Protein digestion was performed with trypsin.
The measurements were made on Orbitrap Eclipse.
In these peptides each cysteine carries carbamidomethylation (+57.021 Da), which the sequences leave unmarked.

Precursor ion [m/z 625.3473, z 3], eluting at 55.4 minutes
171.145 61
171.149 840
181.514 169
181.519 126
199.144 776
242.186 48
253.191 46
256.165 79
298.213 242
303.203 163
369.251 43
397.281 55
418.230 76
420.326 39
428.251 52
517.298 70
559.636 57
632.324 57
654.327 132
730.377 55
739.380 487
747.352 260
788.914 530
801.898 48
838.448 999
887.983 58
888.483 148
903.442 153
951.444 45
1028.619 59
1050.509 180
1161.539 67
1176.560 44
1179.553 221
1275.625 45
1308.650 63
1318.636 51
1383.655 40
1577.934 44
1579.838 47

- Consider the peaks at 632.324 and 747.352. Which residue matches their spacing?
  gap=115.028; residue=aspartate (D); residue mass=115.027

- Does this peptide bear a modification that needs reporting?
  No modifications to list.

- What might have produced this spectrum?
  VVVVGLKEFGVDDVDGVK
ID confidence: confident, 99%
Other contenders: -

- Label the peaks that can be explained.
  y16(2+) (838.448), a2 (171.149), b2 (199.144), y15(2+) (788.914), y14(2+) (739.380), y7 (747.352), b3 (298.213), y11 (1179.553), y10 (1050.509), y3 (303.203), y9 (903.442), y12(2+) (654.327), VVG internal (256.165), y4 (418.230), y5 (517.298), y11-18 (1161.539), b10 (1028.619), y17(2+) (887.983), y6 (632.324), b4 (397.281), y14-18(2+) (730.377), GLKE internal (428.251), LK internal (242.186), VVGL internal (369.251)